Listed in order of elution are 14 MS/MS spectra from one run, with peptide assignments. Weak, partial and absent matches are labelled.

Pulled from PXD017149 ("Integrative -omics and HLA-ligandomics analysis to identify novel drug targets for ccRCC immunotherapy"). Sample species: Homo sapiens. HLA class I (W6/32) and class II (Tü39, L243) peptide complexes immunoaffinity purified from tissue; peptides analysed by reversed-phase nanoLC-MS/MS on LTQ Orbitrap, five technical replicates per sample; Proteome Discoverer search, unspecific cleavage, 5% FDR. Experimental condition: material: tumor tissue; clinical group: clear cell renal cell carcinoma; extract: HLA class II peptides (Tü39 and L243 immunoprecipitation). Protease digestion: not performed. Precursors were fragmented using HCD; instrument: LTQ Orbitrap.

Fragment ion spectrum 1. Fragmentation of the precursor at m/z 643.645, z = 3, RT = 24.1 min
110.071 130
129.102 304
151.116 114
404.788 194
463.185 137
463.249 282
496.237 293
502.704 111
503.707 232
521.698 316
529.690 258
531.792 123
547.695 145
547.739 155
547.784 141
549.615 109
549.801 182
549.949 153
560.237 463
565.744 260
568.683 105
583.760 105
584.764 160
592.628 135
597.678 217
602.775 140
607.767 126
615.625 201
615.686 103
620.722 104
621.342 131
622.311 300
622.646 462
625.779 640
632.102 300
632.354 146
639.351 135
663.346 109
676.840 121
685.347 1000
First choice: VRRGNVAGDSKNDPPM[+15.9949]EA
Conf.: 0.60
Lower-ranked matches: none close
Fragment ions: 463.185 y4; 463.249 b9++; 496.237 y5-CH4SO; 560.237 y5; 622.311 precursor-CH4SO+++; 622.646 precursor-CH4SO+++ iso1; 676.840 b13-NH3++; 685.347 b13++

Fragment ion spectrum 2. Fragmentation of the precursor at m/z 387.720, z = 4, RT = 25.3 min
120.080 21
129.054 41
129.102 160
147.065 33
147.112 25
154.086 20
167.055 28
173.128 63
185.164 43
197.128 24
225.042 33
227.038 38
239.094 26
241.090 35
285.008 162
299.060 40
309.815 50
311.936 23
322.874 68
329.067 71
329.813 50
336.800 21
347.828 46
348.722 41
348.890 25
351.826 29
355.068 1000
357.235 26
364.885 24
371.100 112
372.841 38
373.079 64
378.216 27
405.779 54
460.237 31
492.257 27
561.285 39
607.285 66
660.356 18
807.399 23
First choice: KGKINSITVDNCKK
Conf.: 0.90
Lower-ranked matches: none close
Calculated monoisotopic mass: 1546.8501 Da
Explained intensity: 13%
Fragment ions: 129.102 y1-H2O; 147.112 y1; 378.216 y3; 492.257 y4; 561.285 y10++; 607.285 y5; 807.399 y7

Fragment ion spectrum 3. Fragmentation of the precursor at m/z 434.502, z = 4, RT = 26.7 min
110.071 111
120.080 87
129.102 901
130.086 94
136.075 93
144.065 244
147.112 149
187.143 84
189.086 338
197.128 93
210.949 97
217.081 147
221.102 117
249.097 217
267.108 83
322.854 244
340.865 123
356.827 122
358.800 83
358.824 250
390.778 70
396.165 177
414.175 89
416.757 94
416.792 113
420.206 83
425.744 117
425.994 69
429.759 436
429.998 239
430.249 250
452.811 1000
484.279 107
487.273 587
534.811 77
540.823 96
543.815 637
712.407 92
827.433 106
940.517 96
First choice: EHFIKLYKKKTGKD
Conf.: 0.90
Lower-ranked matches: none close
Calculated monoisotopic mass: 1733.9828 Da
Explained intensity: 20%
Fragment ions: 110.071 immonium H; 120.080 immonium F; 136.075 immonium Y; 249.097 b2-H2O; 267.108 b2; 396.165 b3-H2O; 414.175 b3; 420.206 y4; 429.998 precursor-H2O++++; 430.249 precursor-H2O++++ iso1; 484.279 y8++; 540.823 y9++

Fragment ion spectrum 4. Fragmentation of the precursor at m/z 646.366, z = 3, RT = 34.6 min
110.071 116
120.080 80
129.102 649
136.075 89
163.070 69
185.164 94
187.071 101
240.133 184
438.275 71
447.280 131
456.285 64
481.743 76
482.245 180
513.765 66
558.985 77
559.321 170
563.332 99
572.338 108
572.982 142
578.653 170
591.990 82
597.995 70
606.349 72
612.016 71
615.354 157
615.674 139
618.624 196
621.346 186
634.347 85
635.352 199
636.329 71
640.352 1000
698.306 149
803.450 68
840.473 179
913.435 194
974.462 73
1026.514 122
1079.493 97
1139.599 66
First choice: EKGKNIKIISKIENHEG
Conf.: 0.90
Lower-ranked matches: none close
Calculated monoisotopic mass: 1936.0742 Da
Explained intensity: 42%
Fragment ions: 110.071 immonium H; 187.071 y2-H2O; 240.133 b2-H2O; 447.280 b8-H2O++; 456.285 b8++; 513.765 y9++; 634.347 y11++; 640.352 precursor-H2O+++; 698.306 y6; 803.450 y14-NH3++; 840.473 y15++; 913.435 y8; 1026.514 y9; 1139.599 y10

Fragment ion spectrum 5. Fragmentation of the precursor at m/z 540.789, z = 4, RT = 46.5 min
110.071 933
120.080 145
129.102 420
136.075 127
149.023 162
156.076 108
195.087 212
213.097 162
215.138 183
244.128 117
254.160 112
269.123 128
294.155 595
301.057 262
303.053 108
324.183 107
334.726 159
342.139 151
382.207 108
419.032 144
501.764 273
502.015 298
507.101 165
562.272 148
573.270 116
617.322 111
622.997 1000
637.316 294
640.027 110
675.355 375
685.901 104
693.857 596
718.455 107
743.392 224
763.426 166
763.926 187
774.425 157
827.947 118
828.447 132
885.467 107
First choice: VGHPGNLVIKQRFSGIDEHG
Conf.: 0.90
Lower-ranked matches: none close
Calculated monoisotopic mass: 2159.1236 Da
Explained intensity: 70%
Fragment ions: 110.071 immonium H; 120.080 immonium F; 129.102 a2; 195.087 y2-H2O; 213.097 y2; 269.123 internal PGN; 294.155 b3; 342.139 y3; 382.207 internal PGNL; 501.764 y18++++; 502.015 y18++++ iso1; 562.272 b6; 573.270 y10++; 622.997 y17+++; 637.316 y11++; 675.355 b7; 693.857 y12++; 743.392 y13++; 774.425 b8; 885.467 y16++

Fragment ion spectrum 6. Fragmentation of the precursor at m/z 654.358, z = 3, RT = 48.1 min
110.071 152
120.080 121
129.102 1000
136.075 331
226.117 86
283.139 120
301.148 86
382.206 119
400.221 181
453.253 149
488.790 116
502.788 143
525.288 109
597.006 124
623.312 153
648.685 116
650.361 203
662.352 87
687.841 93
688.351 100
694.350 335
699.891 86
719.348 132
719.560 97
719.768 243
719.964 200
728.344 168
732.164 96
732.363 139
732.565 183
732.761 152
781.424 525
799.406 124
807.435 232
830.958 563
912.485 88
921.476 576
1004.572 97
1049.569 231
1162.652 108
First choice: GDKVYVHLKNLASRPYT
Conf.: 0.99
Lower-ranked matches: none close
Calculated monoisotopic mass: 1960.0530 Da
Explained intensity: 58%
Fragment ions: 110.071 immonium H; 136.075 immonium Y; 283.139 b3-H2O; 301.148 b3; 382.206 b4-H2O; 400.221 b4; 525.288 y9++; 597.006 y15+++; 623.312 y5; 648.685 precursor-NH3+++; 650.361 y11++; 662.352 b6; 694.350 y6; 699.891 y12++; 781.424 y13++; 799.406 b7; 807.435 y7; 830.958 y14++; 912.485 b8; 921.476 y8; 1049.569 y9; 1162.652 y10

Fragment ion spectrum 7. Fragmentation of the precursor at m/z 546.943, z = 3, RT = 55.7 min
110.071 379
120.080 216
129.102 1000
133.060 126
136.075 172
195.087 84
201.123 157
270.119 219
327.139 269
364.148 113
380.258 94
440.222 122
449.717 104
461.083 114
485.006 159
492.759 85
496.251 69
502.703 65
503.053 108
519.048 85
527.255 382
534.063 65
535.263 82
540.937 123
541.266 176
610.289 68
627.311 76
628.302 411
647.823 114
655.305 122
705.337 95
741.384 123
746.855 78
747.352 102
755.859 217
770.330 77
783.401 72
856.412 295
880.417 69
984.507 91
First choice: KTDFYKDLTSLGHN
Conf.: 0.99
Lower-ranked matches: none close
Calculated monoisotopic mass: 1637.8049 Da
Explained intensity: 71%
Fragment ions: 110.071 immonium H; 120.080 immonium F; 133.060 y1; 136.075 immonium Y; 195.087 internal GH; 201.123 internal SL; 270.119 y2; 327.139 y3; 364.148 internal TDF; 440.222 y4; 449.717 b7++; 492.759 y9++; 527.255 y5; 540.937 precursor-H2O+++; 541.266 precursor-NH3+++; 610.289 y6-H2O; 627.311 a5; 628.302 y6; 647.823 y11++; 655.305 b5; 705.337 y12++; 741.384 y7; 746.855 y13-H2O++; 747.352 y13-NH3++; 755.859 y13++; 783.401 b6; 856.412 y8; 880.417 b7-H2O; 984.507 y9

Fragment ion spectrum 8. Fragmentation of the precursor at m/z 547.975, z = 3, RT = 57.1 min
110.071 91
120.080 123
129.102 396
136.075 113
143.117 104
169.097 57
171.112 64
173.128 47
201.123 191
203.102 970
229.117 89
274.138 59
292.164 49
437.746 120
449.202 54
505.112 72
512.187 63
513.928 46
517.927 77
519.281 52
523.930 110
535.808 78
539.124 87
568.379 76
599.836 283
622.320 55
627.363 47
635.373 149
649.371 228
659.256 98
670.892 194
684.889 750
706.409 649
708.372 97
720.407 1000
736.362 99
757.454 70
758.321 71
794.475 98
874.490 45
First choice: RGIYLRDPVQVAAPS
Conf.: 0.90
Lower-ranked matches: none close
Calculated monoisotopic mass: 1640.8998 Da
Explained intensity: 54%
Fragment ions: 136.075 immonium Y; 143.117 internal GI-CO; 169.097 internal AP; 171.112 internal GI; 203.102 y2; 274.138 y3; 437.746 b7++; 535.808 b9++; 599.836 b10++; 649.371 b11++; 684.889 b12++; 720.407 b13++; 874.490 b7

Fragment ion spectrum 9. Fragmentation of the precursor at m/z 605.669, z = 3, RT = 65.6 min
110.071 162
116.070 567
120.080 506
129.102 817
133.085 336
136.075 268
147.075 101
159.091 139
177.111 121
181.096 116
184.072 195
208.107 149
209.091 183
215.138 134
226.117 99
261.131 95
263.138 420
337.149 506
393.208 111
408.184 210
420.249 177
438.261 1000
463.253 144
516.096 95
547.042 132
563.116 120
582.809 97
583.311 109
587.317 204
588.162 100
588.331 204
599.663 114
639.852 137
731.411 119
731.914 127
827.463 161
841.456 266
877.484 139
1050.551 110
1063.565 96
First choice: QPQAIITWYKRGGSLP
Conf.: 0.90
Lower-ranked matches: none close
Calculated monoisotopic mass: 1813.9839 Da
Explained intensity: 36%
Fragment ions: 116.070 y1; 136.075 immonium Y; 159.091 immonium W; 208.107 b2-H2O; 209.091 b2-NH3; 226.117 b2; 337.149 b3-NH3; 408.184 b4-NH3; 582.809 y10++; 583.311 y10++ iso1; 599.663 precursor-H2O+++; 731.411 y13++; 731.914 y13++ iso1; 841.456 b15-H2O++; 877.484 y8; 1063.565 y9

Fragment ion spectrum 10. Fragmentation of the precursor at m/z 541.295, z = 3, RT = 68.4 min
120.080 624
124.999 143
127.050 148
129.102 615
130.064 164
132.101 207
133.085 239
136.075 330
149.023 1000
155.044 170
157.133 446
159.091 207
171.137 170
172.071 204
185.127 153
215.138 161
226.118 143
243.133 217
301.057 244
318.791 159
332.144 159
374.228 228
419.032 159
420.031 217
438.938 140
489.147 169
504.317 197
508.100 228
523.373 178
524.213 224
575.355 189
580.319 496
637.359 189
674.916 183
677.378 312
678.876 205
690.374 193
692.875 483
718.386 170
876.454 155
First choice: GNPPPVIAWTKGGSQL
Conf.: 0.90
Lower-ranked matches: none close
Calculated monoisotopic mass: 1620.8624 Da
Explained intensity: 25%
Fragment ions: 132.101 y1; 155.044 b2-NH3; 159.091 immonium W; 172.071 b2; 243.133 y2-NH3; 504.317 internal PPPVI; 575.355 internal PPPVIA; 580.319 y11++; 677.378 y13++; 690.374 y7; 876.454 y8

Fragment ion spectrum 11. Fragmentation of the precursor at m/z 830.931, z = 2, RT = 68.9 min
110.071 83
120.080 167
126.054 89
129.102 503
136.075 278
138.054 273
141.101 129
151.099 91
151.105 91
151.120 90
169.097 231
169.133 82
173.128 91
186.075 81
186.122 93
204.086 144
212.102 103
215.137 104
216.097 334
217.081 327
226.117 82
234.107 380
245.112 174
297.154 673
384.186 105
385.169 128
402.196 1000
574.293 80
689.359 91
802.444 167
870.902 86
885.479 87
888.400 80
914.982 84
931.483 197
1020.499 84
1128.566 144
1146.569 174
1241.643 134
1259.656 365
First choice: KADNFLLENTLPAQS
Conf.: 0.90
Lower-ranked matches: none close
Calculated monoisotopic mass: 1659.8468 Da
Explained intensity: 63%
Fragment ions: 120.080 immonium F; 141.101 internal PA-CO; 169.097 internal PA; 215.137 internal TL; 216.097 y2-H2O; 217.081 y2-NH3; 234.107 y2; 297.154 b3-H2O; 384.186 y4-H2O; 385.169 y4-NH3; 402.196 y4; 689.359 b6; 802.444 b7; 931.483 b8; 1128.566 b10-H2O; 1146.569 b10; 1241.643 b11-H2O; 1259.656 b11

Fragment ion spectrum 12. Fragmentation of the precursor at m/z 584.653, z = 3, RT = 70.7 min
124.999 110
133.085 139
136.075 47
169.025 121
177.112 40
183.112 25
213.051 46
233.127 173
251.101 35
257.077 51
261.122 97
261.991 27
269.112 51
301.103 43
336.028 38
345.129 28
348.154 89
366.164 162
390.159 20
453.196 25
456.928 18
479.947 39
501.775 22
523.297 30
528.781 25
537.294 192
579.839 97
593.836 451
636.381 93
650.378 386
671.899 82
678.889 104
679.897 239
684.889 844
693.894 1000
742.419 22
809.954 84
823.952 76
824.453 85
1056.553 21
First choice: SGPRRYTIAALLSPYS
Conf.: 0.90
Lower-ranked matches: none close
Calculated monoisotopic mass: 1750.9366 Da
Explained intensity: 72%
Fragment ions: 136.075 immonium Y; 233.127 internal PY-CO; 251.101 y2-H2O; 261.122 internal PY; 269.112 y2; 348.154 y3-H2O; 366.164 y3; 453.196 y4; 501.775 b9++; 528.781 b10-NH3++; 537.294 b10++; 593.836 b11++; 650.378 b12++; 684.889 b13-H2O++; 693.894 b13++; 742.419 b14++; 823.952 b15++; 824.453 b15++ iso1; 1056.553 b10-NH3

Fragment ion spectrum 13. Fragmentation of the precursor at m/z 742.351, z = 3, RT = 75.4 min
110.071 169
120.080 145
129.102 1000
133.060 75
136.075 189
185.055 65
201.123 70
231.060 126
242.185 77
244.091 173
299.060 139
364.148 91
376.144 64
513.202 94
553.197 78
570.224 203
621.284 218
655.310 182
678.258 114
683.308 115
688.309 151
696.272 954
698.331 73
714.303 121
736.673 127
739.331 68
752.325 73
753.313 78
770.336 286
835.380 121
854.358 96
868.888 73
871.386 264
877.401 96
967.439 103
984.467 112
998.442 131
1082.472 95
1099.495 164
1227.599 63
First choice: DDLKTDFYKDLTSLGHNEN
Conf.: 0.99
Lower-ranked matches: none close
Calculated monoisotopic mass: 2224.0284 Da
Explained intensity: 59%
Fragment ions: 110.071 immonium H; 120.080 immonium F; 133.060 y1; 136.075 immonium Y; 201.123 internal SL; 231.060 b2; 242.185 internal LK; 244.091 y2-H2O; 364.148 internal TDF; 376.144 y3; 513.202 y4; 553.197 y5-NH3; 570.224 y5; 621.284 b10++; 683.308 y6; 688.309 b6; 736.673 precursor-NH3+++; 752.325 y7-H2O; 753.313 y7-NH3; 770.336 y7; 835.380 b7; 854.358 y8-NH3; 868.888 y15-NH3++; 871.386 y8; 877.401 y15++; 967.439 y9-NH3; 984.467 y9; 998.442 b8; 1082.472 y10-NH3; 1099.495 y10; 1227.599 y11

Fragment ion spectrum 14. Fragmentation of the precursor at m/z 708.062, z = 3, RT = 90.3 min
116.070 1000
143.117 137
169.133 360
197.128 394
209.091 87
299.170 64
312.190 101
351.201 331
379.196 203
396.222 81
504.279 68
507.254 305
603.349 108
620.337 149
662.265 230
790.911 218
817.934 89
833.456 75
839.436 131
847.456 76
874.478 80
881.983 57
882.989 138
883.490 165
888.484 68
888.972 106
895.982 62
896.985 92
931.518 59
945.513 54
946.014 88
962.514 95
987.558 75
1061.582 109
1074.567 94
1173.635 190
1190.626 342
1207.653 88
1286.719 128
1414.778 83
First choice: EPGLQIWRVEKFDLVPVP
Conf.: 0.60
Lower-ranked matches: none close
Fragment ions: 116.070 y1; 197.128 y2-H2O; 209.091 b2-H2O; 299.170 internal GLQ; 312.190 y3; 379.196 b4-H2O; 396.222 internal PGLQ; 504.279 internal VEKF; 507.254 b5-H2O; 620.337 b6-H2O; 790.911 b13-H2O++; 847.456 b14-H2O++; 896.985 b15-H2O++; 945.513 b16-H2O++; 946.014 b16-NH3++; 962.514 b8-H2O; 1061.582 b9-H2O; 1190.626 b10-H2O